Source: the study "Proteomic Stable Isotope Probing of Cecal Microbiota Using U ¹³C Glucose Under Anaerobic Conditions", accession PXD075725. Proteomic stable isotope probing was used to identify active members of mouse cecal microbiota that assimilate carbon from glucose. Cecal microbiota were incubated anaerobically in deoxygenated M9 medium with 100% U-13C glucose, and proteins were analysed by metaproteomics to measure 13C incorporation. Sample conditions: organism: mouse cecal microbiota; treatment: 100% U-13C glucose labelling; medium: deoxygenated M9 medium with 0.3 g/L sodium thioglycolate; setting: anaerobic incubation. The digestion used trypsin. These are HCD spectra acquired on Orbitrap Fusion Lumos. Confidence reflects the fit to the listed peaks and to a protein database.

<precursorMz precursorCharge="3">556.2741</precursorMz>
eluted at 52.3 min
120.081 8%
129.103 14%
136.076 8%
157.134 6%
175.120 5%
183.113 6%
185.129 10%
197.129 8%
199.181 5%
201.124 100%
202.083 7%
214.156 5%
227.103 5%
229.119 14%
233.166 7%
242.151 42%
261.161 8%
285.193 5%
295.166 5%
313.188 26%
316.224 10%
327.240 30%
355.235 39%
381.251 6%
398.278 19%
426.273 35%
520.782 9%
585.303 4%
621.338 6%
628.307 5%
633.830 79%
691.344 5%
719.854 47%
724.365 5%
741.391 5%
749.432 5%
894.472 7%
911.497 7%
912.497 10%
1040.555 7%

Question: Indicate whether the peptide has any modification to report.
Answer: No, none to report.

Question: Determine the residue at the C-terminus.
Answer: R (arginine).

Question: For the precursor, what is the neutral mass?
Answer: 1665.800 Da, from (m/z − 1.00728) × 3.

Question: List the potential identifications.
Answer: DLGDPEGAYKEVFAR
ID confidence: 99%
Other possibilities: none close

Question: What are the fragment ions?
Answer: 120.081 F immonium; 136.076 Y immonium; 175.120 y1; 201.124 a2; 227.103 int. PE; 229.119 b2; 520.782 y9^2; 585.303 y10^2; 621.338 y5; 633.830 y11^2; 691.344 y12^2; 719.854 y13^2; 749.432 y6; 912.497 y7; 1040.555 y9

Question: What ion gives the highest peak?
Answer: The annotation at m/z 201.124 is a2, which stands for the first 2 residues (DL), charge 1+, minus CO.

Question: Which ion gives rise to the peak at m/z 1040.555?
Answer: m/z 1040.555 represents y9, namely the last 9 residues (GAYKEVFAR), charge 1+.

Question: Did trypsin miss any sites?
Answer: Missed sites: 1, after K10.

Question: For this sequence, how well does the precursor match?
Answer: Calc. m/z 556.2739, error +0.4 ppm.